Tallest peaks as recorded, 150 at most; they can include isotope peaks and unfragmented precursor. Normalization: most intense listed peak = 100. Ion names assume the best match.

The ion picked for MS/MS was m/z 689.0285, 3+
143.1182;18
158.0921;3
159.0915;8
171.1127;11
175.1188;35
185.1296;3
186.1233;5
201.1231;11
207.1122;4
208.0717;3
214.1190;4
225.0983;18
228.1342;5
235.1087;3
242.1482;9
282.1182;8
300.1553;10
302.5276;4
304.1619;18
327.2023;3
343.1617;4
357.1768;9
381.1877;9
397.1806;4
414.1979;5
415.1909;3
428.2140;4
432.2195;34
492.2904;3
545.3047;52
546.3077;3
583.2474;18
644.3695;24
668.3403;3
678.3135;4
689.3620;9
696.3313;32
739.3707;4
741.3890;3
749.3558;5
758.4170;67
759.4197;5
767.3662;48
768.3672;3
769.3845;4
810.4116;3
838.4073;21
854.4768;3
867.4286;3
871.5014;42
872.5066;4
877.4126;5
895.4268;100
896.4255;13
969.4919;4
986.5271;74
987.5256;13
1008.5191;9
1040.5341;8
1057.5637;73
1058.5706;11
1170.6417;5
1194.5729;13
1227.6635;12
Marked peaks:
- 175.1188: y(1) +R
- 304.1619: y(2) +E
- 432.2195: y(3) +Q
- 545.3047: y(4) +L
- 644.3695: y(5) +V
- 758.4170: y(6) +N
- 871.5014: y(7) +L
- 986.5271: y(8) +D
- 1057.5637: y(9) +A
- 1170.6417: y(10) +L
- 1227.6635: y(11) +G
- 225.0983: b(2) +SH
- 282.1182: b(3) +G
- 381.1877: b(4) +V
- 583.2474: b(6) +SD
- 696.3313: b(7) +L
- 767.3662: b(8) +A
- 838.4073: b(9) +A
- 895.4268: b(10) +G
- 1008.5191: b(11) +L
- 1194.5729: b(13) +AD
- 158.0921: y(1)-NH3
- 415.1909: y(3)-NH3
- 741.3890: y(6)-NH3
- 854.4768: y(7)-NH3
- 969.4919: y(8)-NH3
- 1040.5341: y(9)-NH3
- 678.3135: b(7)-H2O
- 749.3558: b(8)-H2O
- 877.4126: b(10)-H2O
- 668.3403: a(7)
- 739.3707: a(8)
- 810.4116: a(9)
- 867.4286: a(10)
- 143.1182: internal GL-CO
- 171.1127: internal GL
- 185.1296: internal LA
- 186.1233: internal NV-CO
- 214.1190: internal NV
- 228.1342: internal LN
- 242.1482: internal LQ
- 300.1553: internal DLA
- 327.2023: internal LNV
- 343.1617: internal DLN
- 357.1768: internal GLAD
- 414.1979: internal ADLN
- 546.3077: y(4) isotope
- 759.4197: y(6) isotope
- 768.3672: b(8) isotope
- 872.5066: y(7) isotope
- 896.4255: b(10) isotope
- 987.5256: y(8) isotope
- 1058.5706: y(9) isotope
Interpretation: SHGVSDLAAGLADLNVLQER
Match probability: 0.99
PTMs: none | Calculated monoisotopic mass: 2064.0600 Da | Mass error: +1.8 ppm | Explained intensity: 94% | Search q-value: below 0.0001 | Stretches of unproven order: S1-H2, S5-D6

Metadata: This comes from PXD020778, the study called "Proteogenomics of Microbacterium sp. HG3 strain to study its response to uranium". Sampled organism(s): Microbacterium sp. The sample: strain: HG3. Enzyme used for proteolysis: trypsin. Spectra from Q Exactive HF.